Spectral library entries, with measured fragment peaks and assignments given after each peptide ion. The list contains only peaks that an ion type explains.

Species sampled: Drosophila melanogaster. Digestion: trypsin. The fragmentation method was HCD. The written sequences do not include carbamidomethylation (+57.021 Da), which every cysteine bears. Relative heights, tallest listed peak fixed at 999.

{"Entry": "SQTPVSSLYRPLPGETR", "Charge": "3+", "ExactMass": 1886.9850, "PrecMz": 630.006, "ms2": [[169.134,94,"PV-CO internal"],[175.120,81,"y1"],[197.130,51,"PV internal"],[199.072,89,"b2-NH3"],[216.099,524,"b2"],[276.168,248,"y2"],[300.120,64,"b3-NH3"],[317.147,169,"b3"],[524.624,26,"y14+++"],[559.284,35,"y5"],[644.858,45,"y11++"],[688.373,222,"y12++"],[737.908,121,"y13++"],[769.425,82,"y7"],[786.435,999,"y14++"],[836.958,443,"y15++"],[892.474,26,"y16-NH3++"],[1071.557,31,"y9-NH3"]]}
Match probability: 99%

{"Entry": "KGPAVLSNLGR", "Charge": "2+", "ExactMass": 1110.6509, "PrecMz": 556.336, "ms2": [[169.098,227,"b2-NH3"],[175.120,431,"y1"],[226.119,145,"GPA internal"],[268.166,145,"PAV internal"],[546.301,329,"y5"],[659.387,695,"y6"],[758.455,388,"y7"],[829.492,184,"y8"],[926.544,209,"y9"],[983.569,999,"y10"]]}
Match probability: 99%

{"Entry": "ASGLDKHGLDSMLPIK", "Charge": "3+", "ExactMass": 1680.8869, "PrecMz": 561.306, "ms2": [[110.072,146,"immonium H"],[129.103,507,"y1-H2O"],[130.087,388,"y1-NH3"],[131.082,490,"a2"],[143.119,321,"GL-CO internal"],[147.114,620,"y1"],[159.077,386,"b2"],[171.113,113,"GL internal"],[183.150,309,"LP-CO internal"],[198.088,208,"b3-H2O"],[211.145,165,"LP internal"],[244.130,121,"DK internal"],[260.198,128,"y2"],[357.251,999,"y3"],[373.172,84,"SGLD internal"],[470.336,169,"y4"],[555.805,136,"y10++"],[677.370,108,"y12++"],[688.409,255,"y6"],[762.419,246,"y14++"],[803.437,316,"y7"],[805.935,151,"y15++"],[916.520,80,"y8"],[973.544,366,"y9"],[1110.603,269,"y10"]]}
Match probability: 99%

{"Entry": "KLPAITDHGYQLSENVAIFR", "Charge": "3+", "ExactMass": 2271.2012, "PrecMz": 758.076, "ms2": [[110.072,215,"immonium H"],[120.081,539,"immonium F"],[136.076,671,"immonium Y"],[175.120,338,"y1"],[224.177,243,"b2-H2O"],[242.188,363,"b2"],[282.183,216,"LPA internal"],[506.310,433,"y4"],[605.380,151,"y5"],[719.423,259,"y6"],[848.468,195,"y7"],[935.499,661,"y8"],[1007.519,202,"y18-NH3++"],[1016.023,999,"y18++"],[1048.592,347,"y9"],[1176.643,137,"y10"],[1396.728,322,"y12"],[1533.787,149,"y13"]]}
Match probability: 99%

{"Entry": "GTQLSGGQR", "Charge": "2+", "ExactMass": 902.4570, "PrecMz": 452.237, "ms2": [[101.072,439,"immonium Q"],[112.088,93,"immonium R-NH3"],[131.082,160,"a2"],[141.066,327,"b2-H2O"],[158.093,151,"y1-NH3"],[159.077,157,"b2"],[175.120,500,"y1"],[269.126,332,"b3-H2O"],[287.137,192,"b3"],[360.200,105,"y3"],[364.198,83,"y7-H2O++"],[417.221,398,"y4"],[504.254,999,"y5"],[617.340,653,"y6"],[728.367,107,"y7-NH3"],[745.398,185,"y7"]]}
Match probability: 99%

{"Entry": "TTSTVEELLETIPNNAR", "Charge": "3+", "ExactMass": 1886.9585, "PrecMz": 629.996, "ms2": [[102.056,63,"immonium E"],[175.109,85,"a2"],[175.119,41,"y1"],[203.103,65,"b2"],[243.135,42,"EL internal"],[286.153,40,"y5++"],[360.200,40,"y3"],[474.244,49,"y4"],[554.271,50,"y5-NH3"],[571.297,999,"y5"],[684.383,68,"y6"],[748.342,61,"b7"],[785.427,172,"y7"],[843.415,59,"b8-H2O"],[914.482,103,"y8"],[1027.554,39,"y9"]]}
Match probability: 99%